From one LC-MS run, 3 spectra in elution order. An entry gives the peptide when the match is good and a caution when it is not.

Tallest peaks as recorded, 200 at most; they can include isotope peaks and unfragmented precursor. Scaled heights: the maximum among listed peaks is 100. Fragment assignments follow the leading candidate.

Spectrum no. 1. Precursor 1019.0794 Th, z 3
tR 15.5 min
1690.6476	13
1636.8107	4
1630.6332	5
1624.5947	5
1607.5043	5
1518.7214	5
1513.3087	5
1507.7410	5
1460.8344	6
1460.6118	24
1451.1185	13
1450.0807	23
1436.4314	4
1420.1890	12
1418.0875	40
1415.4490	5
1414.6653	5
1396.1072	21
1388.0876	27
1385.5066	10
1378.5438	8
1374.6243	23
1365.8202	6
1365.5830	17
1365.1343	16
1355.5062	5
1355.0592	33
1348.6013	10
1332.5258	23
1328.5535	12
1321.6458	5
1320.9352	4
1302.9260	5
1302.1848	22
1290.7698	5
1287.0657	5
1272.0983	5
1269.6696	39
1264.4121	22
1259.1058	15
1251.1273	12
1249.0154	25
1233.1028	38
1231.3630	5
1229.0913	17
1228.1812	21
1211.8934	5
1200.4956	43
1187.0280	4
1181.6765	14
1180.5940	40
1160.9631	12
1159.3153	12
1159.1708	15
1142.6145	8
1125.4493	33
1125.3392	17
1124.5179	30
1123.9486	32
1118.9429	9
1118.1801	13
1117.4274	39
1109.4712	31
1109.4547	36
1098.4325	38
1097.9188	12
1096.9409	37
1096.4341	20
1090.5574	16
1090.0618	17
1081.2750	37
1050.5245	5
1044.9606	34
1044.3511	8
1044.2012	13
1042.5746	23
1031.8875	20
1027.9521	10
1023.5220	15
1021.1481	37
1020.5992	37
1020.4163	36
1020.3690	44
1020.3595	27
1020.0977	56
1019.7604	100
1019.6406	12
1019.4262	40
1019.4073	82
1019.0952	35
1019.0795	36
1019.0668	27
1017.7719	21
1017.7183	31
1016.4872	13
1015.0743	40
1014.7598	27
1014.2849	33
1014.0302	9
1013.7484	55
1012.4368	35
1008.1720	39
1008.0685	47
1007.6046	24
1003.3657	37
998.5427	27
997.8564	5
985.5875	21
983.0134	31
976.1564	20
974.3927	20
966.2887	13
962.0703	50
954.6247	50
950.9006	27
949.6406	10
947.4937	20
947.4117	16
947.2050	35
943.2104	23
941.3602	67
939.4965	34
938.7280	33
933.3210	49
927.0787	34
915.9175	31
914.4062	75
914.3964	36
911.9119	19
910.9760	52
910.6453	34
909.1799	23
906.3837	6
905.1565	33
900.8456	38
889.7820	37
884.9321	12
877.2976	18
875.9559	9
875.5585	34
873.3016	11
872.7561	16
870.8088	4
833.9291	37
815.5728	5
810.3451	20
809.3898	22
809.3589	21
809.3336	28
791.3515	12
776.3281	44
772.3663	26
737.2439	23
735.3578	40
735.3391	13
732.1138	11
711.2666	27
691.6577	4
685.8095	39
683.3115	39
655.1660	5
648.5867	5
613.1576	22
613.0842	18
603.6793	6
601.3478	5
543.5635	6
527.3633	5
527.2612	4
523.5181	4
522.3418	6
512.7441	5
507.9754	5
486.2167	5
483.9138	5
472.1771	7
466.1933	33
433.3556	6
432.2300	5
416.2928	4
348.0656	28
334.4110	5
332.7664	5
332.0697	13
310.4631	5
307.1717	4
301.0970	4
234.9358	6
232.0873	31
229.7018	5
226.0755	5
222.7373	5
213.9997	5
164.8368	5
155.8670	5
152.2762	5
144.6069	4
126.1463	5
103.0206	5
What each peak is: y8 (735.3391), y11 (1109.4712), y13 (1365.5830), y20++ (1123.9486), b4 (466.1933), b14 (1690.6476), prec+++ (1019.0795), prec+++ iso1 (1019.4073)
Peptide call: QSSYSQQPY[Phospho]NNQGQQQNMESSGSQGGR
Reliability: tentative

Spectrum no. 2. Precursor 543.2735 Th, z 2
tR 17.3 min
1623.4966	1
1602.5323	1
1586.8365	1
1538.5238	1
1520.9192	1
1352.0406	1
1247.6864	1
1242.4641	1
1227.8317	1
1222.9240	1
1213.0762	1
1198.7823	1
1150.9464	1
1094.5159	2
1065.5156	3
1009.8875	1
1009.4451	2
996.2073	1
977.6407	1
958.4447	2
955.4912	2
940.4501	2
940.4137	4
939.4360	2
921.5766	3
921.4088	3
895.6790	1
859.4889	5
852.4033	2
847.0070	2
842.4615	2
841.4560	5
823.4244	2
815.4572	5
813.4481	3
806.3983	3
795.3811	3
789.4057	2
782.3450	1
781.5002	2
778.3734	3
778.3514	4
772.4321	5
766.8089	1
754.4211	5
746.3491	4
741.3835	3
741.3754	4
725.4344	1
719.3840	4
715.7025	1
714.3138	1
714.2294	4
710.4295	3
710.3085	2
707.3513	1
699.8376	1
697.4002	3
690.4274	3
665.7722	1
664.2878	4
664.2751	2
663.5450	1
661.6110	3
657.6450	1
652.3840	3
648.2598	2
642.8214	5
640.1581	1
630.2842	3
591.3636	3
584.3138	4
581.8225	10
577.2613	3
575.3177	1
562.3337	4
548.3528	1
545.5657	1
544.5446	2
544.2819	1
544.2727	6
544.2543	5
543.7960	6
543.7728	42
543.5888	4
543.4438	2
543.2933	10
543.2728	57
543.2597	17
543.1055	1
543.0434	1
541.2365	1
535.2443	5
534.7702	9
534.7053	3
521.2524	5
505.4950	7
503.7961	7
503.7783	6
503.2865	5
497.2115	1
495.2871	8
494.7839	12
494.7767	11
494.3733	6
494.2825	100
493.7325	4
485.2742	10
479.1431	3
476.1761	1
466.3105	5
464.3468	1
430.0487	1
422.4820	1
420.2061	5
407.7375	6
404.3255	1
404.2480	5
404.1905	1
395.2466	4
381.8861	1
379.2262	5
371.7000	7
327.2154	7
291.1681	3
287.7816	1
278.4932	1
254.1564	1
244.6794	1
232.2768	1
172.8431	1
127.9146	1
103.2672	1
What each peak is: y3 (291.1681), b3 (327.2154), b7 (795.3811), b8 (852.4033), b9 (939.4360), b6-H3PO4 (584.3138), b6-H2O (664.2878), b7-H3PO4 (697.4002), b7-NH3 (778.3514), b8-H3PO4 (754.4211), b9-H3PO4 (841.4560), prec-H3PO4++ (494.2825), prec++ (543.2728), prec-H3PO4++ iso1 (494.7839), prec-H3PO4++ iso2 (495.2871), b9-H3PO4 iso1 (842.4615)
Peptide call: RLGS[Phospho]STLGSK
Reliability: tentative
Not ruled out: RLGSS[Phospho]TLGSK (doubtful); RLGSST[Phospho]LGSK (doubtful)

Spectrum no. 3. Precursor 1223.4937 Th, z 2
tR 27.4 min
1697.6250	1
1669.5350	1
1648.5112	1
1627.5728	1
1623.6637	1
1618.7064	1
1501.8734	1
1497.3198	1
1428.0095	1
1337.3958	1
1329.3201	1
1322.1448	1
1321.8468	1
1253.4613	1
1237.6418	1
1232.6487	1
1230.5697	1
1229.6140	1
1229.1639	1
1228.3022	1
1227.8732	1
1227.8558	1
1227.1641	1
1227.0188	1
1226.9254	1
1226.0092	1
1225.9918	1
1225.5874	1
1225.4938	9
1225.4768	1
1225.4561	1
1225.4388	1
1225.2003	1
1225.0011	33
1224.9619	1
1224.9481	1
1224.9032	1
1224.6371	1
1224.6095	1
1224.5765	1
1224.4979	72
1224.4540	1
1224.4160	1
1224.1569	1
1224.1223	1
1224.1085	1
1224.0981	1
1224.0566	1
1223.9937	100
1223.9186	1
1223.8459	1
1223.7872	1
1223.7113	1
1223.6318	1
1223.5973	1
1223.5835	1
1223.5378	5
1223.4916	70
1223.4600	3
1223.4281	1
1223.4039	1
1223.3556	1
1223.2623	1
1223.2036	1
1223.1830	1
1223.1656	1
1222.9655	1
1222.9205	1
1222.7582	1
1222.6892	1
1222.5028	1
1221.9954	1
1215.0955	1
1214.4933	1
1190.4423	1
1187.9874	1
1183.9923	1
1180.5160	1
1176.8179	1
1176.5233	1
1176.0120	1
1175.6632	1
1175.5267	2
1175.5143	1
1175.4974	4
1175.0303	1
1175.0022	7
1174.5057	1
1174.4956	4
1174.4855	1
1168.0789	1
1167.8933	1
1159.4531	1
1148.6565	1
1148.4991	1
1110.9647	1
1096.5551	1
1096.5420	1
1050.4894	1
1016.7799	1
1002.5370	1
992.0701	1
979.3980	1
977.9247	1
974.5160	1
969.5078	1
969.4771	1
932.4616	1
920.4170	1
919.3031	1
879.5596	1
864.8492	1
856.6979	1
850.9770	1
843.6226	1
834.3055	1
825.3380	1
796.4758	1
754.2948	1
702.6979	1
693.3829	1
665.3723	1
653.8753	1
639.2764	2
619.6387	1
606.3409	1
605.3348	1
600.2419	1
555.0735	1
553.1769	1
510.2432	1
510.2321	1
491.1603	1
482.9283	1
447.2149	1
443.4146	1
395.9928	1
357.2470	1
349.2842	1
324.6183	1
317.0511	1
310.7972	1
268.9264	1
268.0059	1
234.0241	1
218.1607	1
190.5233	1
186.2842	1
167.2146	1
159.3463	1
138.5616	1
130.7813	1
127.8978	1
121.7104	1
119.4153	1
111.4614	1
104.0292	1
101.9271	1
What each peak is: y4 (510.2321), y5 (639.2764), y6 (754.2948), y7 (825.3380), y19++ (1159.4531), b5 (605.3348), y11-H3PO4 (1253.4613), prec-H3PO4++ (1174.5057), prec-H2O++ (1214.4933), prec++ (1223.4916), b5 iso1 (606.3409)
Peptide call: KVVDYSQFQES[Phospho]DDADEDYGR
Reliability: leaning
Not ruled out: KVVDYS[Phospho]QFQESDDADEDYGR (doubtful)

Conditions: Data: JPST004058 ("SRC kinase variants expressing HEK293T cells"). The material is from Homo sapiens. Sample conditions: strain: HEK293T; material: cell lysate; extract: TiO2 phosphopeptide enrichment. Digestion was done with trypsin.